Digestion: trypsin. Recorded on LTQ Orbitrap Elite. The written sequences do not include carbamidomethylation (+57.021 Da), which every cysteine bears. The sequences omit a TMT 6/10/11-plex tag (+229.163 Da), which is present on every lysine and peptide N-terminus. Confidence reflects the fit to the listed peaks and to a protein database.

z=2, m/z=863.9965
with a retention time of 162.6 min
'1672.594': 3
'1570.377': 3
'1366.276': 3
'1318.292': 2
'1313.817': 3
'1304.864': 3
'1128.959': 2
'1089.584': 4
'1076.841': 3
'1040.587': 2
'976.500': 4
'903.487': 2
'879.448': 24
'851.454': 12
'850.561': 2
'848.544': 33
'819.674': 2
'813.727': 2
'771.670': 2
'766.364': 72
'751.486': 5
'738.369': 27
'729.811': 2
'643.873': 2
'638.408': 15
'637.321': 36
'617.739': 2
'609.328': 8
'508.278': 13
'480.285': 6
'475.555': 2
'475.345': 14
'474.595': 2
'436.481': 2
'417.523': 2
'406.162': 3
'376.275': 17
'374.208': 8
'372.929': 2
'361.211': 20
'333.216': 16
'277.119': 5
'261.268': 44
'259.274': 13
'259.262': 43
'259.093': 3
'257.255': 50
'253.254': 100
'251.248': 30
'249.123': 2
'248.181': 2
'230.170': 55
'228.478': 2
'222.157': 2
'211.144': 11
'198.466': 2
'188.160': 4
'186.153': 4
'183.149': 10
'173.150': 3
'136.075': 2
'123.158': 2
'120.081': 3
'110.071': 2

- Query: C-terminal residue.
  Lysine (K)

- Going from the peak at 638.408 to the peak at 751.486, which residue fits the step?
  The difference is 113.078, which corresponds to leucine or isoleucine (L/I), residue mass 113.084.

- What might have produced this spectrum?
  MFEEIPIYVK
Reliability: 99%

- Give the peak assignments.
  y1 (376.275), y2 (475.345), y3 (638.408), y4 (751.486), y5 (848.544), b1 (361.211), b2 (508.278), b3 (637.321), b4 (766.364), b5 (879.448), b6 (976.500), b7 (1089.584), a1 (333.216), a2 (480.285), a3 (609.328), a4 (738.369), a5 (851.454), internal-PIY (374.208), internal-FEE (406.162), imm F (120.081), imm Y (136.075), whole tag (230.170)

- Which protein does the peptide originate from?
  Eukaryotic translation initiation factor 3 subunit H (MGAL_10B032148, A0A8B6CXE3), residues 172 to 181.

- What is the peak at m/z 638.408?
  m/z: 638.408 | Ion: y3 | Description: the last 3 residues (YVK), charge 1+

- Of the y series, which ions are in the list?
  y1, y2, y3, y4 and y5.

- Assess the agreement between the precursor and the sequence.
  The error is +0.2 ppm, given a calculated m/z of 863.9963.